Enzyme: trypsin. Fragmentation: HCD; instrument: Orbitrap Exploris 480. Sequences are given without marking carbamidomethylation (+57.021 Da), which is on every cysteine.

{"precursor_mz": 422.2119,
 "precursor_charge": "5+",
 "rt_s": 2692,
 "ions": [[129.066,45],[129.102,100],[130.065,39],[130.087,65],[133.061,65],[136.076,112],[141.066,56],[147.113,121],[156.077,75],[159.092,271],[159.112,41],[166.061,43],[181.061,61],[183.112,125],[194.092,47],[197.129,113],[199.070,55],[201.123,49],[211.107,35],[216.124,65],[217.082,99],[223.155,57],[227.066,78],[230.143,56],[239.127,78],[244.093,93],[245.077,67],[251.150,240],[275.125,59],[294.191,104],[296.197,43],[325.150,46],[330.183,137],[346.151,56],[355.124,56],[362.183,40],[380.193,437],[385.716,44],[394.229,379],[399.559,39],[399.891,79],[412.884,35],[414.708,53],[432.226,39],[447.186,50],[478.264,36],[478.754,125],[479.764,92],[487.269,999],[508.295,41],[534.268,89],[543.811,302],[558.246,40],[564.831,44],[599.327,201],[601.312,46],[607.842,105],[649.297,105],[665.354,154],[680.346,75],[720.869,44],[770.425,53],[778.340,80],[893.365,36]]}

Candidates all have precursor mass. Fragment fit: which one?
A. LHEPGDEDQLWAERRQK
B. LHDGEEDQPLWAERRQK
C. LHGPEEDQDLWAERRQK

Choice A, LHEPGDEDQLWAERRQK.

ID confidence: 99%
Assigned peaks: y1-18 129.102; y1-17 130.087; y1 147.113; imm W 159.092; internal DE-28 217.082; a2 223.155; internal DE-18 227.066; b4^2 239.127; internal DQ 244.093; internal DE 245.077; b2 251.150; y4^2 294.191; b6^2 325.150; b3-18 362.183; b3 380.193; y6-17^2 385.716; y6^2 394.229; b8^2 447.186; y7-18^2 478.264; y7-17^2 478.754; y7^2 487.269; b5 534.268; y8^2 543.811; y9-17^2 599.327; y9^2 607.842; b6 649.297; y10^2 665.354; y11-18^2 720.869; y6-17 770.425; b7 778.340; b8 893.365